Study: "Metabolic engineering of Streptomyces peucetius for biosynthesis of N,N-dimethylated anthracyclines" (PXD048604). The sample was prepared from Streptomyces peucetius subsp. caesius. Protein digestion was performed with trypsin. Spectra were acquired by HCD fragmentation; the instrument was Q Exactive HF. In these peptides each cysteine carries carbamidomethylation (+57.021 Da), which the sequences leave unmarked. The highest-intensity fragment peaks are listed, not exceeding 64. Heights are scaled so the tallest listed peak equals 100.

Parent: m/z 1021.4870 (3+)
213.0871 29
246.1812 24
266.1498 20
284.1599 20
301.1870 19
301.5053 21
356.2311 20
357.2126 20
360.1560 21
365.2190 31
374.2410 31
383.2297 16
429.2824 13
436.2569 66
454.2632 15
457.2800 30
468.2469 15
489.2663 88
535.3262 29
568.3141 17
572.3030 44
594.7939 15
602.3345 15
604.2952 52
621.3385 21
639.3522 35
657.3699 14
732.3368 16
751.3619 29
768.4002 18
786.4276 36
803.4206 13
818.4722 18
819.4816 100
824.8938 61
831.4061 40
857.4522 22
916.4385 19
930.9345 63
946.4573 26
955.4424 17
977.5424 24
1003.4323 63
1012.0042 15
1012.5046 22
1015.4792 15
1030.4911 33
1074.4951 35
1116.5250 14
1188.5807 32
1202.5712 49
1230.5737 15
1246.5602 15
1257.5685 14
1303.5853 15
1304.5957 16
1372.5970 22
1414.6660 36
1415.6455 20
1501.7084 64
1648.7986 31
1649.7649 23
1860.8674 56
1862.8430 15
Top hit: KATGVDCVGDAKPDFPTDLEARDN[Deamidated]DQVK
Posterior probability: 0.98
Other candidates: none close
Modified residues: deamidation on N24
Mass error: +3.0 ppm
Share of listed intensity explained: 59%
Protein's organism: Streptomyces peucetius
Precursor neutral mass: 3061.439 Da
Stretches of unproven order: K1-T3, G4-V5, G9-D10, P13-D14, P16-D18, L19-E20, A21-D23, V27-K28
Assignments:
  489.2663 y4
  1501.7084 y13
  930.9345 y16^2
  1003.4323 b10
  824.8938 y14^2
  1860.8674 y16
  604.2952 y5
  1202.5712 b12
  572.3030 b6
  831.4061 b8
  1414.6660 b14
  1074.4951 b11
  1030.4911 y18^2
  1188.5807 y10
  374.2410 y3
  1648.7986 y14
  457.2800 b5
  751.3619 y13^2
  213.0871 int. PD
  946.4573 y8
  246.1812 y2
  360.1560 int. PDF
  356.2311 y3-H2O
  284.1599 b3-NH3
  357.2126 y3-NH3
  301.1870 b3
  732.3368 b7
  1015.4792 prec-H2O^3
  1303.5853 y23^2
  594.7939 y10^2
  1116.5250 y20^2
  429.2824 a5